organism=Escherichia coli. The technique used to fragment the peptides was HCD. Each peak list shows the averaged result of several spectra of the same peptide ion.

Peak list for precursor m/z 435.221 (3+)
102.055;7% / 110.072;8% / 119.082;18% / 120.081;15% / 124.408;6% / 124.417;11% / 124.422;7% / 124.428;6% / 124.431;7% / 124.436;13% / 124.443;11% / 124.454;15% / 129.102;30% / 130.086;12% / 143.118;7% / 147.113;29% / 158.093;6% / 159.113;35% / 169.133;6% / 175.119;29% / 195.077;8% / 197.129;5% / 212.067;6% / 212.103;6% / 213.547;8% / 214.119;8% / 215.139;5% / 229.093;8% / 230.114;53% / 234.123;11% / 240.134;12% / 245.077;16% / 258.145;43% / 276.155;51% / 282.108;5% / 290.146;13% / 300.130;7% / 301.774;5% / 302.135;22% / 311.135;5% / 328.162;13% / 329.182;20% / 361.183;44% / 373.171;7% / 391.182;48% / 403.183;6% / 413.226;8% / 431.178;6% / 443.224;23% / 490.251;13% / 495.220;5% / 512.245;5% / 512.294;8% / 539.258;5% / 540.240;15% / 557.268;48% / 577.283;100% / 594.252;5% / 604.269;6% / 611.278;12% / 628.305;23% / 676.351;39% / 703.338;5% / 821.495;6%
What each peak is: 147.113 y1 | 276.155 y2 | 391.182 y3 | 490.251 y4 | 577.283 y5 | 676.351 y6 | 230.114 b2 | 329.182 b3 | 443.224 b4 | 557.268 b5 | 628.305 b6 | 129.102 y1-H2O | 130.086 y1-NH3 | 258.145 y2-H2O | 373.171 y3-H2O | 212.103 b2-H2O | 539.258 b5-H2O | 540.240 b5-NH3 | 611.278 b6-NH3 | 214.119 int(VN) | 229.093 int(NN) | 245.077 int(DE) | 300.130 int(NNA) | 302.135 int(SVD) | 328.162 int(VNN) | 431.178 int(SVDE) | 102.055 imm. E
Putative peptide: TQVNNAVSVDEK
Assignment confidence: 0.99
Modifications: none | Molecular formula: C53H90N16O22 | Calculated monoisotopic mass: 1302.6416 Da | Backbone bonds with an ion: 10 of 11 | Protein match: PTS system mannose-specific EIIAB component (manX, P69797) | Protein's organism: Escherichia coli | Order not shown by the fragments: T1-Q2